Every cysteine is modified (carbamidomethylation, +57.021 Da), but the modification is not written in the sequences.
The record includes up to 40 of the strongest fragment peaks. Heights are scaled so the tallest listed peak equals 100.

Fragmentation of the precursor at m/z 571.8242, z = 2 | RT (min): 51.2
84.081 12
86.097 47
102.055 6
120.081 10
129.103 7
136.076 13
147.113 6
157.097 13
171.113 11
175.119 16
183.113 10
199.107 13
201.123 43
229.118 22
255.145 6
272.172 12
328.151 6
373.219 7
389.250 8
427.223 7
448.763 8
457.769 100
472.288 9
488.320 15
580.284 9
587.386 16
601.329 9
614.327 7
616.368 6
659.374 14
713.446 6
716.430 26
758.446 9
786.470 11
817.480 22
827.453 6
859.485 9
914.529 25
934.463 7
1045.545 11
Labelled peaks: 175.119 y1 | 389.250 y3 | 488.320 y4 | 587.386 y5 | 716.430 y6 | 817.480 y7 | 914.529 y8 | 457.769 y8(2+) | 229.118 b2 | 427.223 b4 | 448.763 y8-H2O(2+) | 201.123 a2 | 171.113 internal-PT-CO | 199.107 internal-PT | 328.151 internal-PTE | 86.097 L/I immonium | 102.055 E immonium
Peptide call: LDPTEVVTIR
Estimated confidence: confident
Modifications: none
Chemical formula: C50H87N13O17
Theoretical neutral mass: 1141.6343 Da
Precursor error: -0.4 ppm
Intensity explained: 65%
Bond coverage: 7 of 9
Source protein: Prohibitin (phb, P72754)
Order not shown by the fragments: L1-D2, T8-I9

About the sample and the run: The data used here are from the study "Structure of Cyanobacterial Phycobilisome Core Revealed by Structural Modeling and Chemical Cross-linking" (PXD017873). The sample was obtained from Synechocystis sp. PCC 6803 substr. GT-S. The study aims to model the structure of the cyanobacterial phycobilisome core and its coupling to the photosystems. Isolated phycobilisome core preparations were cross-linked with an isotope-coded cross-linker, and the cross-links were identified by mass spectrometry. The cross-link restraints were combined with homology modeling. Experimental condition: treatment: BS3 chemical cross-linking. Digestion protease: trypsin. Acquired on Q Exactive HF.